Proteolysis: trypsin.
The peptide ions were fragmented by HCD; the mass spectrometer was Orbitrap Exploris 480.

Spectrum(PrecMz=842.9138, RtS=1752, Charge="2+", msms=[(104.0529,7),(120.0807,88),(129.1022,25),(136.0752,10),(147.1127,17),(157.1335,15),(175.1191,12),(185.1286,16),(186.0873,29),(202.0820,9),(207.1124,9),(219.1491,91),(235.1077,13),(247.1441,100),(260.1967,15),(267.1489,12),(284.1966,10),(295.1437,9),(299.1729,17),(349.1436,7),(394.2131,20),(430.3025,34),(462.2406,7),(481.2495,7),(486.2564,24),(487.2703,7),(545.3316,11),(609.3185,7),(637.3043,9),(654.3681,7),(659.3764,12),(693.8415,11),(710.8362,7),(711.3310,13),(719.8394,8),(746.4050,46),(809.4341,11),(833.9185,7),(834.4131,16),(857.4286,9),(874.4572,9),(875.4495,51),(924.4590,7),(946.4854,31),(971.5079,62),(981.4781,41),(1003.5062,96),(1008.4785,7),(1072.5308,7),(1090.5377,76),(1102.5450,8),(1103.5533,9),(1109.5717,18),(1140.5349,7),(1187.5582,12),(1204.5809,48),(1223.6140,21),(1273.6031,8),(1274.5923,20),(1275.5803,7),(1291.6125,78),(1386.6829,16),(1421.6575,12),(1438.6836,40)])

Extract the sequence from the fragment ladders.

The precursor sits at m/z 842.9138 with charge 2+, so the neutral mass is 1683.813 Da.

From a start of water plus a proton (19.018), the y ions read from the C-terminal end:
y1 147.1127: +128.0949 = K
y2 260.1967: +113.0840 = L/I
y4 430.3025: +170.1058 = maybe A + V, or G + L/I; order not shown
y5 545.3316: +115.0291 = D
y6 659.3764: +114.0448 = N
y7 746.4050: +87.0286 = S
y8 875.4495: +129.0445 = E
y9 946.4854: +71.0359 = A
y10 1003.5062: +57.0208 = G
y11 1090.5377: +87.0315 = S
y12 1204.5809: +114.0432 = N
y13 1291.6125: +87.0316 = S
y14 1438.6836: +147.0711 = F
Step from the final y ion to the whole peptide (MH+): 246.14 = maybe F + V; order not shown

b series read N-terminus first; origin at a proton (1.007):
b2 247.1441: +246.1368 = maybe F + V; order not shown
b3 394.2131: +147.0690 = F
b4 481.2495: +87.0364 = S

Reading, N- to C-terminus: [246.1368 Da]FSNSGAESND[170.1058 Da]LK (unresolved stretches are given as masses). Read L as L or I.

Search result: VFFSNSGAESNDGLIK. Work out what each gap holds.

- VF: calculated 246.137, observed 246.1368
- GL: calculated 170.106, observed 170.1058
The whole peptide comes to 1683.810 Da, against 1683.813 measured.

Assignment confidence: 0.99
Assignments: [(247.1441, "b2"), (1003.5062, "y10"), (219.1491, "a2"), (120.0807, "Imm-F"), (1291.6125, "y13"), (1090.5377, "y11"), (875.4495, "y8"), (1204.5809, "y12"), (746.4050, "y7"), (1438.6836, "y14"), (430.3025, "y4"), (946.4854, "y9"), (129.1022, "y1-H2O"), (1274.5923, "y13-NH3"), (394.2131, "b3"), (147.1127, "y1"), (260.1967, "y2"), (711.3310, "y14-NH3^2+"), (235.1077, "int FS"), (659.3764, "y6"), (267.1489, "int FF-CO"), (1187.5582, "y12-NH3"), (1421.6575, "y14-NH3"), (545.3316, "y5"), (284.1966, "int GLI"), (207.1124, "int FS-CO"), (295.1437, "int FF"), (202.0820, "int SN"), (637.3043, "y13-H2O^2+"), (1273.6031, "y13-H2O"), (719.8394, "y14^2+"), (710.8362, "y14-H2O^2+"), (481.2495, "b4"), (1072.5308, "y11-H2O")]
Further peaks fit a co-eluting peptide: ANIYNKGDTVFTWR, 2+, precursor 842.93. Ions: y1 175.1191, b2 186.0873, b3 299.1729, y4 609.3185, y6 809.4341, y7 924.4590, y8 981.4781, y9 1109.5717, b11 1223.6140, y11 1386.6829